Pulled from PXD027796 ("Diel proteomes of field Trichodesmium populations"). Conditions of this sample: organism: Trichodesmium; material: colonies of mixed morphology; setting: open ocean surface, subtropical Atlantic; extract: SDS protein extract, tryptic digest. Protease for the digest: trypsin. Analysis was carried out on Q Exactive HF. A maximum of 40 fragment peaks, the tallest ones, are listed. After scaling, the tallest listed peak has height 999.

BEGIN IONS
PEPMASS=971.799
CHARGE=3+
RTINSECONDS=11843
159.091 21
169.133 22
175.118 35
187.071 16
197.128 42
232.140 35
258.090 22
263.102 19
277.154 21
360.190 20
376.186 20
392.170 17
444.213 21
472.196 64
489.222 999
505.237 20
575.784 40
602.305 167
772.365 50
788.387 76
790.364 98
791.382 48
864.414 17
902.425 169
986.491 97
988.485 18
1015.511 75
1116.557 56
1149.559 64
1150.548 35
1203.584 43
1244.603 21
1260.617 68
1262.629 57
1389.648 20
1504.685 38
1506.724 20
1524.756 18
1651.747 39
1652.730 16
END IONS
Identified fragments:
mz,ion
175.118,y1 +R
232.140,y2 +G
392.170,y3 +C[+57.0215]
489.222,y4 +P
602.305,y5 +I
788.387,y6 +W
902.425,y7 +N
1015.511,y8 +I
1116.557,y9 +T
1203.584,y10 +S
1260.617,y11 +G
1389.648,y12 +E
1504.685,y13 +D
1651.747,y14 +F
187.071,b2 +EG
790.364,b7
444.213,b8++ +P
986.491,b9 +V
1149.559,b10 +Y
1262.629,b11 +L
1524.756,b13 +FD
472.196,y4-NH3
772.365,b7-H2O
1506.724,b13-H2O
169.133,PV-CO internal
197.128,PV internal
258.090,PC[+57.0215] internal
263.102,FD internal
277.154,YL internal
360.190,PVY internal
376.186,LFD internal
505.237,KNFD internal
159.091,immonium W
Best match: EGVKNFDPVYLFDEGSTINWIPC[+57.0215]GR - 99%
Chemical formula: C132H193N33O40S
Calculated monoisotopic mass: 2912.3803 Da
Share of listed intensity explained: 93%
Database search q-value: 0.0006
Precursor neutral mass: 2912.375 Da